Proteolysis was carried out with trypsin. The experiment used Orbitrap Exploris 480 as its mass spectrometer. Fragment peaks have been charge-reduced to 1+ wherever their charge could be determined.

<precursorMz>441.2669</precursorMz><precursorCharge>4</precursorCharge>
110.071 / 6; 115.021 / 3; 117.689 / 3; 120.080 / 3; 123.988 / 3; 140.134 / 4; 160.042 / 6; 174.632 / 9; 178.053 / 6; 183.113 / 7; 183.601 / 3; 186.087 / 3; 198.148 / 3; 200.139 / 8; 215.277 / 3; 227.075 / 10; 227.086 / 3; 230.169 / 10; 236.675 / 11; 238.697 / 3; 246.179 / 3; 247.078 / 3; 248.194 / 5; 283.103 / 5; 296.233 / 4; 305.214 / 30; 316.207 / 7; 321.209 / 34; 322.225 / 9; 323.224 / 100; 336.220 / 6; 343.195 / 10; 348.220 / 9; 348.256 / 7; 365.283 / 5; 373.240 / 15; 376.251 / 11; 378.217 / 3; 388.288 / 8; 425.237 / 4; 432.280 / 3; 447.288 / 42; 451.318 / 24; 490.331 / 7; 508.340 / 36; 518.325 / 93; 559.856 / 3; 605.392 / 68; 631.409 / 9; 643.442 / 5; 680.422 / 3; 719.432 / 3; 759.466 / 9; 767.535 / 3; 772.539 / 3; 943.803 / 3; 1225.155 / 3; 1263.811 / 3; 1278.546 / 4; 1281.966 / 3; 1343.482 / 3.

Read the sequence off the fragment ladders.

A neutral mass of 1761.038 Da follows from the precursor at m/z 441.2669 with charge 4+.

Starting from water plus a proton (19.018), the y series reads from the C-terminus:
y1 451.318: +432.300 = K(+304.21)
y2 508.340: +57.022 = G
y3 605.392: +97.052 = P
y4 719.432: +114.040 = N
What remains between the final y ion and the whole peptide (MH+)? 1042.61 = a gap, left open

Reading from the N-terminal end, the b series starts at a proton (1.007):
b1 376.251: +375.244 = A with the terminal +304.21
b2 447.288: +71.037 = A
b3 518.325: +71.037 = A
b4 631.409: +113.084 = L/I
b5 759.466: +128.057 = Q

From b 759.466, y 719.432 and the neutral mass: 284.16 = possibly Q + R

These singly charged ions give only part of the sequence: (tmtpro)-AAALQ(284.16 Da)NPGK(tmtpro). Any L could be I.

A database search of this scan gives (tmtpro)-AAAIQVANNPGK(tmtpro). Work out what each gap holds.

284.16 = VAN (calculated 284.148)
Calculated mass 1761.039 Da; observed 1761.038 Da.

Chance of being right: 99%
Annotation: 186.087 = int. AN, 305.214 = whole tag, 348.256 = a1, 376.251 = b1, 447.288 = b2, 451.318 = y1, 490.331 = a3, 508.340 = y2, 518.325 = b3, 605.392 = y3, 631.409 = b4, 719.432 = y4, 759.466 = b5